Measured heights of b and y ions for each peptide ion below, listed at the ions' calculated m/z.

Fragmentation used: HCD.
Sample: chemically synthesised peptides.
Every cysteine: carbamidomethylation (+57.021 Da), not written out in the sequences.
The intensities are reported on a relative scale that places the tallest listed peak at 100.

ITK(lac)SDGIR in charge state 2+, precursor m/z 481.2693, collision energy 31
(175.119, 17) (y1)
(215.139, 33) (b2)
(274.145, 1) (y5(2+))
(309.161, 1) (b5(2+))
(345.224, 44) (y3)
(374.203, 29) (y6(2+))
(415.255, 2) (b3)
(424.727, 55) (y7(2+))
(460.251, 19) (y4)
(502.287, 1) (b4)
(547.283, 100) (y5)
(617.314, 1) (b5)
(674.336, 1) (b6)
(747.400, 98) (y6)
(787.420, 1) (b7)
(848.447, 73) (y7)

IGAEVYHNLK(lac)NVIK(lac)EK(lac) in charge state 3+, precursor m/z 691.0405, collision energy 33
(110.071, 19) (y1(2+))
(171.113, 77) (b2)
(242.150, 23) (b3)
(371.193, 9) (b4)
(385.695, 1) (b7(2+))
(442.717, 3) (b8(2+))
(470.261, 2) (b5)
(537.806, 1) (y7(2+))
(594.348, 1) (y8(2+))
(719.899, 42) (y10(2+))
(770.383, 3) (b7)
(801.430, 24) (y11(2+))
(850.965, 18) (y12(2+))
(884.426, 27) (b8)
(915.486, 14) (y13(2+))
(951.004, 25) (y14(2+))
(979.515, 100) (y15(2+))
(997.510, 16) (b9)
(1074.604, 28) (y7)
(1187.688, 20) (y8)
(1301.731, 43) (y9)
(1438.790, 24) (y10)
(1601.853, 9) (y11)

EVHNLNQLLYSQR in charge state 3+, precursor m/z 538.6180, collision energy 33
(175.119, 26) (y1)
(229.118, 7) (b2)
(277.140, 2) (y4(2+))
(303.178, 4) (y2)
(354.177, 5) (b6(2+))
(366.177, 9) (b3)
(390.210, 30) (y3)
(418.206, 10) (b7(2+))
(474.749, 2) (b8(2+))
(480.220, 10) (b4)
(553.273, 100) (y4)
(593.304, 15) (b5)
(666.357, 97) (y5)
(707.347, 17) (b6)
(779.441, 19) (y6)
(835.406, 36) (b7)
(948.490, 10) (b8)
(1061.574, 1) (b9)

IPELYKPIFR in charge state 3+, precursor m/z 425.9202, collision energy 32
(175.119, 32) (y1)
(211.144, 8) (b2)
(266.666, 46) (y4(2+))
(322.187, 14) (y2)
(330.713, 5) (y5(2+))
(340.187, 49) (b3)
(412.245, 3) (y6(2+))
(421.245, 1) (b7(2+))
(435.271, 13) (y3)
(453.271, 2) (b4)
(468.787, 26) (y7(2+))
(532.324, 91) (y4)
(533.308, 47) (y8(2+))
(551.321, 1) (b9(2+))
(581.835, 100) (y9(2+))
(616.334, 1) (b5)
(660.419, 19) (y5)
(823.482, 29) (y6)
(936.567, 16) (y7)
(1065.609, 3) (y8)

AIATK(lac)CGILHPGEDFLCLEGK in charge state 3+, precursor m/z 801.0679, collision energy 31
(147.113, 24) (y1)
(185.128, 100) (b2)
(204.134, 44) (y2)
(256.166, 32) (b3)
(333.177, 11) (y3)
(433.726, 5) (y7(2+))
(446.261, 26) (y4)
(632.798, 7) (y11(2+))
(717.360, 5) (b6)
(719.376, 3) (y6)
(774.381, 2) (b7)
(814.411, 2) (y14(2+))
(922.937, 1) (y16(2+))
(981.471, 21) (y8)
(1073.519, 1) (y18(2+))
(1128.045, 3) (b20(2+))
(1167.535, 2) (y10)
(1264.588, 4) (y11)

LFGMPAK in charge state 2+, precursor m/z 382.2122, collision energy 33
(147.113, 42) (y1)
(218.150, 20) (y2)
(261.160, 31) (b2)
(315.203, 100) (y3)
(503.265, 17) (y5)
(650.333, 15) (y6)

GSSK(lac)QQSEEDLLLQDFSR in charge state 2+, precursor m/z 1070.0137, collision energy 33
(175.119, 16) (y1)
(262.151, 17) (y2)
(409.219, 50) (y3)
(432.209, 12) (b4)
(524.246, 47) (y4)
(560.267, 13) (b5)
(652.305, 65) (y5)
(765.389, 79) (y6)
(878.473, 54) (y7)
(991.557, 47) (y8)
(1106.584, 33) (y9)
(1235.627, 43) (y10)
(1364.669, 34) (y11)
(1451.701, 100) (y12)
(1579.760, 46) (y13)
(1707.818, 21) (y14)

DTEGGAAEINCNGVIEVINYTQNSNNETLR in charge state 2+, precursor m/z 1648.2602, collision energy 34
(175.119, 18) (y1)
(389.251, 22) (y3)
(531.205, 23) (b6)
(602.242, 21) (b7)
(731.284, 36) (b8)
(833.411, 42) (y7)
(947.454, 55) (y8)
(1075.513, 40) (y9)
(1176.560, 95) (y10)
(1339.624, 37) (y11)
(1453.667, 100) (y12)
(1566.751, 67) (y13)
(1665.819, 23) (y14)
(1794.862, 21) (y15)
(1907.946, 23) (y16)

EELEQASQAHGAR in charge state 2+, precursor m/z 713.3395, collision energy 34
(175.119, 14) (y1)
(246.156, 6) (y2)
(259.092, 66) (b2)
(303.178, 39) (y3)
(363.686, 3) (y7(2+))
(372.177, 17) (b3)
(399.204, 2) (y8(2+))
(440.236, 34) (y4)
(463.234, 7) (y9(2+))
(501.219, 9) (b4)
(511.274, 30) (y5)
(527.755, 12) (y10(2+))
(584.297, 15) (y11(2+))
(629.278, 4) (b5)
(639.332, 24) (y6)
(648.818, 3) (y12(2+))
(700.315, 4) (b6)
(726.364, 88) (y7)
(787.347, 2) (b7)
(797.401, 100) (y8)
(925.460, 77) (y9)
(986.443, 2) (b9)
(1054.502, 62) (y10)
(1123.501, 4) (b10)
(1167.587, 20) (y11)
(1180.523, 1) (b11)

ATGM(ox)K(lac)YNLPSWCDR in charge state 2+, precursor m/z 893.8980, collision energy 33
(173.092, 6) (b2)
(175.119, 100) (y1)
(230.114, 19) (b3)
(290.146, 21) (y2)
(377.149, 25) (b4)
(577.265, 16) (b5)
(605.769, 16) (y9(2+))

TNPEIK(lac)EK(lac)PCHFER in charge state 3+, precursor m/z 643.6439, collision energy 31
(175.119, 100) (y1)
(216.098, 91) (b2)
(226.119, 7) (y3(2+))
(294.648, 1) (y4(2+))
(304.162, 13) (y2)
(313.151, 8) (b3)
(442.193, 2) (b4)
(451.230, 32) (y3)
(555.277, 10) (b5)
(587.769, 7) (y8(2+))
(588.289, 22) (y4)
(591.306, 8) (b9(2+))
(671.321, 25) (b10(2+))
(687.827, 2) (y9(2+))
(857.417, 1) (y12(2+))
(877.906, 1) (b13(2+))
(1478.694, 1) (b11)

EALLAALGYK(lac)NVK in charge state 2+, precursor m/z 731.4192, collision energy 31
(147.113, 18) (y1)
(201.087, 57) (b2)
(246.181, 2) (y2)
(314.171, 66) (b3)
(360.224, 13) (y3)
(427.255, 9) (b4)
(498.292, 4) (b5)
(560.340, 11) (y4)
(569.329, 18) (b6)
(682.413, 2) (b7)
(723.404, 14) (y5)
(739.435, 1) (b8)
(780.425, 100) (y6)
(893.509, 54) (y7)
(964.546, 37) (y8)
(1035.583, 56) (y9)
(1148.667, 17) (y10)
(1216.657, 1) (b11)
(1261.751, 1) (y11)

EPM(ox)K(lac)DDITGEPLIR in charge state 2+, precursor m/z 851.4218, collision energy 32
(175.119, 38) (y1)
(227.103, 2) (b2)
(288.203, 12) (y2)
(401.287, 3) (y3)
(498.340, 100) (y4)
(509.724, 1) (b8(2+))
(538.234, 3) (b9(2+))
(574.254, 1) (b4)
(627.382, 8) (y5)
(664.856, 2) (y11(2+))
(684.404, 47) (y6)
(689.281, 1) (b5)
(738.374, 3) (y12(2+))
(785.452, 80) (y7)
(786.901, 9) (y13(2+))
(898.536, 27) (y8)
(1013.563, 33) (y9)
(1128.589, 43) (y10)
(1204.504, 1) (b10)
(1328.706, 15) (y11)
(1475.741, 4) (y12)